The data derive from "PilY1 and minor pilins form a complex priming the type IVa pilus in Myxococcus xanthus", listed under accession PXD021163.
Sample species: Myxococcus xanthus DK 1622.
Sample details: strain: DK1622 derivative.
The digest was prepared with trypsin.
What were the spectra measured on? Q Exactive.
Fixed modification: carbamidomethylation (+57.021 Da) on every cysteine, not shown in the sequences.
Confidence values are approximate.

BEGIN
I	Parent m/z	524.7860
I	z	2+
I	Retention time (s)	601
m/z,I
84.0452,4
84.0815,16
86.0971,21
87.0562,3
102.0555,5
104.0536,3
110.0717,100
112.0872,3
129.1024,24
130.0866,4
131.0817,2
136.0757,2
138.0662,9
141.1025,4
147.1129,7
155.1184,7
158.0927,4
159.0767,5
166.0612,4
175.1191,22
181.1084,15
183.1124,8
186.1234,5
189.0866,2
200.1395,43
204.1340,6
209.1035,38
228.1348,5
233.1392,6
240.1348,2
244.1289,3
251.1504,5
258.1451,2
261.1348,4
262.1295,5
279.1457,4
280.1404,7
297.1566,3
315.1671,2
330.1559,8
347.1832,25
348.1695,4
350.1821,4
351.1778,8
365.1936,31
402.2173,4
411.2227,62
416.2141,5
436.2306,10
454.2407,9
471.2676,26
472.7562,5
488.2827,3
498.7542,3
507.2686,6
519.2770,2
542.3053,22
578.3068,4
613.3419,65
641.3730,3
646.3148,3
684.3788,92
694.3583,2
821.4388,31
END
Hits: {"NIHAAAPAGAR": "about even, 50%", "NLHAAAPAGAR": "about even, 50%"}
The sequence fits with Ile and with Leu.
Matched peaks (top candidate): 110.0717: immonium H | 684.3788: y8 | 613.3419: y7 | 411.2227: y9^2 | 200.1395: a2 | 209.1035: HA internal | 365.1936: b3 | 821.4388: y9 | 471.2676: y5 | 347.1832: b3-H2O | 175.1191: y1 | 542.3053: y6 | 86.0971: immonium L/I | 181.1084: HA-CO internal | 436.2306: b4 | 454.2407: y5-NH3 | 351.1778: HAAA internal | 280.1404: HAA internal | 507.2686: b5 | 228.1348: b2 | 251.1504: IH internal | 158.0927: y1-NH3 | 348.1695: b3-NH3 | 578.3068: b6 | 112.0872: immonium R-NH3 | 297.1566: APAG internal | 87.0562: a1 | 240.1348: AAP internal